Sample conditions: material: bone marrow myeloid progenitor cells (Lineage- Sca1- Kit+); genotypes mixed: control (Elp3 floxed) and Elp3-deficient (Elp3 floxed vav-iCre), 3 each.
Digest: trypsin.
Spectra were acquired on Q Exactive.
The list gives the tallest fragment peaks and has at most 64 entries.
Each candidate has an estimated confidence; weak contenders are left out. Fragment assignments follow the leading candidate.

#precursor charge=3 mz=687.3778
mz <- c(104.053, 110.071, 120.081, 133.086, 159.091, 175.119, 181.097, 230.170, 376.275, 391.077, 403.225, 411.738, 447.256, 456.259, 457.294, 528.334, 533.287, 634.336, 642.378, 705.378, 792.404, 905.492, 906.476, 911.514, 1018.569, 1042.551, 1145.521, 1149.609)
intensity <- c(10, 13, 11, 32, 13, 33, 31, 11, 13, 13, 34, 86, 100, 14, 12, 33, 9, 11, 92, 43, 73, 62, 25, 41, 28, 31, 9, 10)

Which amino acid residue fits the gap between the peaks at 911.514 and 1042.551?
Gap 131.037: methionine (M), residue mass 131.040.

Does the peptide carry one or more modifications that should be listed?
Yes, as follows: a TMT 6/10/11-plex tag on the N-terminus.

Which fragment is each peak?
175.119,y1
533.287,y4
634.336,y5
705.378,y6
792.404,y7
905.492,y8
1018.569,y9
1149.609,y10
457.294,b2
528.334,b3
642.378,b4
911.514,b7
1042.551,b8
104.053,Imm-M
230.170,cleaved tag

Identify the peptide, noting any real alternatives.
[+229.1629]-NIANPTAMLLSATNMLR
Chance of being right: 0.99